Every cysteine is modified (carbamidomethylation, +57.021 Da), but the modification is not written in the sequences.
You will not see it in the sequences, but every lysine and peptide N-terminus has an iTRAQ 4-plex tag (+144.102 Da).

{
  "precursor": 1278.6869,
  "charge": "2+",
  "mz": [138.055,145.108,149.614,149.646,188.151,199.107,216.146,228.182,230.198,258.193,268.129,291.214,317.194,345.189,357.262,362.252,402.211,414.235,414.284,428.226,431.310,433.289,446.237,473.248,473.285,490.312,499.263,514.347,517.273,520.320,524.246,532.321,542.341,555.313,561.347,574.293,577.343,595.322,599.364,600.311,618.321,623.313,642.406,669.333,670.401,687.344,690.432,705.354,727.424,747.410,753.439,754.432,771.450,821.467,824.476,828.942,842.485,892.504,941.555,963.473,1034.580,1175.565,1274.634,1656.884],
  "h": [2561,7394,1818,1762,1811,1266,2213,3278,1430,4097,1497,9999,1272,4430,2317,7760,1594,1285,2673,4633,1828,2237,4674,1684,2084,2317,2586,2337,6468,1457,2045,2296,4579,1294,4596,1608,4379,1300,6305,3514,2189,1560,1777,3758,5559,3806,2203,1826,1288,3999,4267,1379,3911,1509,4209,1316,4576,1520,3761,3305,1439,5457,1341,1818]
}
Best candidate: LVGQGATAVLLDVPDSEGEAQAK
P(correct): 99%
PTMs: only the fixed ones
Intensity explained: 50%
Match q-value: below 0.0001
Source protein: 3-hydroxyacyl-CoA dehydrogenase type-2 (Hsd17b10, A2AFQ2)
Protein's organism: Mus musculus
Precursor neutral mass: 2555.359 Da
Residues the ladder does not order: L10-D12, P14-E17, G18-E19
Annotation: 291.214 y1 | 362.252 y2 | 145.108 intact tag | 599.364 b5 | 670.401 b6 | 1175.565 y10 | 561.347 y4 | 542.341 b4 | 842.485 b8 | 753.439 b7-H2O | 824.476 b8-H2O | 258.193 b1 | 747.410 y6 | 771.450 b7 | 941.555 b9 | 414.284 b3 | 514.347 a4 | 357.262 b2 | 490.312 y3 | 473.285 y3-NH3 | 642.406 a6 | 230.198 a1 | 1274.634 y11

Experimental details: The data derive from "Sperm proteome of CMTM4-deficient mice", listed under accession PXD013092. Species sampled: Mus musculus. Digest: trypsin. Run on Q Exactive.